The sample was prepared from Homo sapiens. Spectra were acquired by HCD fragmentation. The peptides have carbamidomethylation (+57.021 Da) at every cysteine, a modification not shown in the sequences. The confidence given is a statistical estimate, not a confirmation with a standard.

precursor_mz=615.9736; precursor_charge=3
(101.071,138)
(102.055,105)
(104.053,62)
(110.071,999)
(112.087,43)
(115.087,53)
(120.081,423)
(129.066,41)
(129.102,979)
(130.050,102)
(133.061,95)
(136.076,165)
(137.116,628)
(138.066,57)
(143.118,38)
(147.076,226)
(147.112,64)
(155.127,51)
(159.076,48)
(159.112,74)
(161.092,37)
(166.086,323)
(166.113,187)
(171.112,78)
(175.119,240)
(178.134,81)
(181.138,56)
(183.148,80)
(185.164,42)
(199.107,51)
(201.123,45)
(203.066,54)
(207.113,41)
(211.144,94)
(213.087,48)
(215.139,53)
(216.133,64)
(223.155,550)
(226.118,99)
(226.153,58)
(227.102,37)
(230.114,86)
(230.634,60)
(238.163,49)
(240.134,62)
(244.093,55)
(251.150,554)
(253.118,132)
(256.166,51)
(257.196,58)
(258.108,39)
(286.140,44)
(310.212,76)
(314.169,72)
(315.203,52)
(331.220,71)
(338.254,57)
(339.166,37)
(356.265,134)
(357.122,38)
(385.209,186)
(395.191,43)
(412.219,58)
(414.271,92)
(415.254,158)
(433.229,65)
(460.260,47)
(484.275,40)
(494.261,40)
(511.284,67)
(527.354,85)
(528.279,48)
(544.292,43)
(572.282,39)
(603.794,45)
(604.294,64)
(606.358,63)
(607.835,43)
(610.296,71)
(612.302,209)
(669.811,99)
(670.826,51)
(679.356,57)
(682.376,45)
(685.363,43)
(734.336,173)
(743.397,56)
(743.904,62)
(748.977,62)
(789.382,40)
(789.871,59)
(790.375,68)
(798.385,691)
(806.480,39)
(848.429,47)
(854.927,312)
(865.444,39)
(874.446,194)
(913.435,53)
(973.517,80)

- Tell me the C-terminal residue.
  Arginine, symbol R.

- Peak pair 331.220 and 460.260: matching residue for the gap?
  Delta = 129.040; match: glutamate (E) (residue mass 129.043).

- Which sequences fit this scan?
  - HLKEDQTEYLEERR 99%

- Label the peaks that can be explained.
  y1 +R at 175.119; y2 +R at 331.220; y2^2+ at 166.113; y3 +E at 460.260; y3^2+ at 230.634; y6 +YLE at 865.444; y6^2+ at 433.229; y9^2+ +QTE at 612.302; y10^2+ +D at 669.811; y11^2+ +E at 734.336; y12^2+ +K at 798.385; y13^2+ +L at 854.927; b2 +HL at 251.150; y4-17 at 572.282; y5-17 at 685.363; y6-17 at 848.429; y9-17^2+ at 603.794; y12-18^2+ at 789.382; y12-17^2+ at 789.871; a2 at 223.155; parent-17^3+ at 610.296; int. LEER at 528.279; imm. Q at 101.071; imm. E at 102.055; imm. H at 110.071; imm. R-17 at 112.087; imm. Y at 136.076; y9-17^2+ 13C at 604.294; y12-17^2+ 13C at 790.375

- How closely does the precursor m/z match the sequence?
  We calculate m/z 615.9745, so the error is -1.5 ppm.